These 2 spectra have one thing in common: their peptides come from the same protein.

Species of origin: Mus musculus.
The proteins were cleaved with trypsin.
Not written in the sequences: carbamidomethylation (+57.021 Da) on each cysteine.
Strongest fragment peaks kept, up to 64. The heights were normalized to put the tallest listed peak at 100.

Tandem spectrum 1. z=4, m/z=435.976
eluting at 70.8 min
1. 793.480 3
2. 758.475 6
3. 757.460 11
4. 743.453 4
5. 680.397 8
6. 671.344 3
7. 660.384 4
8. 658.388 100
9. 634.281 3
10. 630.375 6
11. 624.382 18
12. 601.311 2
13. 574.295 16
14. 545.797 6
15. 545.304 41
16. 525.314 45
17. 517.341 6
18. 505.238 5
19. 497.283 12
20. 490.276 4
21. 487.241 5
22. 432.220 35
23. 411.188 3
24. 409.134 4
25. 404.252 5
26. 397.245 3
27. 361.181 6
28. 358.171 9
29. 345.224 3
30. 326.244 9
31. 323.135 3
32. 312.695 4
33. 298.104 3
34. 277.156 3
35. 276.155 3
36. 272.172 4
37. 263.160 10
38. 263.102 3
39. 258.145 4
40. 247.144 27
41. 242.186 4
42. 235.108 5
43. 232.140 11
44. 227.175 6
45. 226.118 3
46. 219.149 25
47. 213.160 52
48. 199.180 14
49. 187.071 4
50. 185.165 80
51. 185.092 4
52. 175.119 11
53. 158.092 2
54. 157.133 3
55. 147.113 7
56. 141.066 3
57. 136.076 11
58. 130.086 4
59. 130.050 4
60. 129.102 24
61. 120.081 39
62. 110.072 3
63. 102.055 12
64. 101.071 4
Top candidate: KNDFEQGELYLKEK 0.99
Annotation:
m/z 101.071: immonium Q
m/z 102.055: immonium E
m/z 120.081: immonium F
m/z 129.102: y_1-H2O+
m/z 130.086: y_1-NH3+
m/z 136.076: immonium Y
m/z 147.113: y_1+
m/z 226.118: b_2-NH3+
m/z 258.145: y_2-H2O+
m/z 276.155: y_2+
m/z 358.171: b_3+
m/z 397.245: y_6++
m/z 404.252: y_3+
m/z 490.276: y_8++
m/z 505.238: b_4+
m/z 545.304: y_9-H2O++
m/z 545.797: y_9-NH3++
m/z 634.281: b_5+
m/z 680.397: y_5+
m/z 793.480: y_6+
Probably mixed in: IVLLAEGR/2 at m/z 435.77, with y_1+ 175.119, b_2+ 213.160, y_2+ 232.140, b_3+ 326.244, y_3+ 361.181, y_4+ 432.220, y_6+ 658.388, y_7+ 757.460

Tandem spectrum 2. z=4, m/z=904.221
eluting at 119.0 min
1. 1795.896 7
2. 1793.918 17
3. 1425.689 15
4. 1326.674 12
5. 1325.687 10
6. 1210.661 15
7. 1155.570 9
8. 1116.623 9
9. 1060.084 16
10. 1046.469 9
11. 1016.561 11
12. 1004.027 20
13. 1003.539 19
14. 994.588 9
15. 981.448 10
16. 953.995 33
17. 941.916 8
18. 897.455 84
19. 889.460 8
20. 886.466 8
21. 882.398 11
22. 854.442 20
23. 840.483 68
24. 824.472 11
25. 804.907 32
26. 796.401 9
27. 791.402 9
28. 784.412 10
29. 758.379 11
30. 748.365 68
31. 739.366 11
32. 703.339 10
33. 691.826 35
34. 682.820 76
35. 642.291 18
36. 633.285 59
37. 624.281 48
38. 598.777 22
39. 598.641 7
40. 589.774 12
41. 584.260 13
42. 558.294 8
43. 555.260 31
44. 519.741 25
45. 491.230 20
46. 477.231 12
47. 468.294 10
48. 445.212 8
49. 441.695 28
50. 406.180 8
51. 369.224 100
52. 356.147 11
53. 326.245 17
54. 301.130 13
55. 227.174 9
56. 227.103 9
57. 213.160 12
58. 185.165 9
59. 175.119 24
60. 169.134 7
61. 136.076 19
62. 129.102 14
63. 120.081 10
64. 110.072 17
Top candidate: HYASHTGGAVGASSVLLVLPEELDSEAVNNKVPPR 0.99
Annotation:
m/z 110.072: immonium H
m/z 136.076: immonium Y
m/z 175.119: y_1+
m/z 185.165: int VL-CO
m/z 213.160: int VL
m/z 227.103: int PE
m/z 227.174: int LL
m/z 301.130: b_2+
m/z 326.245: int VLL
m/z 356.147: int PEE
m/z 369.224: y_3+
m/z 406.180: b_8++
m/z 441.695: b_9++
m/z 468.294: y_4+
m/z 491.230: b_10++
m/z 519.741: b_11++
m/z 555.260: b_12++
m/z 584.260: int PEELD
m/z 589.774: b_13-H2O++
m/z 598.641: y_16+++
m/z 598.777: b_13++
m/z 633.285: b_14-H2O++
m/z 642.291: b_14++
m/z 682.820: b_15-H2O++
m/z 691.826: b_15++
m/z 739.366: b_16-H2O++
m/z 748.365: b_16++
m/z 784.412: y_14++
m/z 804.907: b_17++
m/z 824.472: y_7+
m/z 854.442: b_18++
m/z 882.398: b_9+
m/z 897.455: y_16++
m/z 953.995: y_17++
m/z 981.448: b_10+
m/z 994.588: y_9+
m/z 1003.539: y_18++
m/z 1060.084: y_19++
m/z 1116.623: y_20++
m/z 1210.661: y_11+
m/z 1325.687: y_12+
m/z 1793.918: y_16+

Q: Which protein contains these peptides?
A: Serine beta-lactamase-like protein LACTB, mitochondrial (Lactb, Q9EP89).

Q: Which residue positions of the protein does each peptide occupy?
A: KNDFEQGELYLKEK (288-301), HYASHTGGAVGASSVLLVLPEELDSEAVNNKVPPR (485-519).

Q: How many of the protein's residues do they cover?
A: They account for 49 of the protein's 551 residues (9%).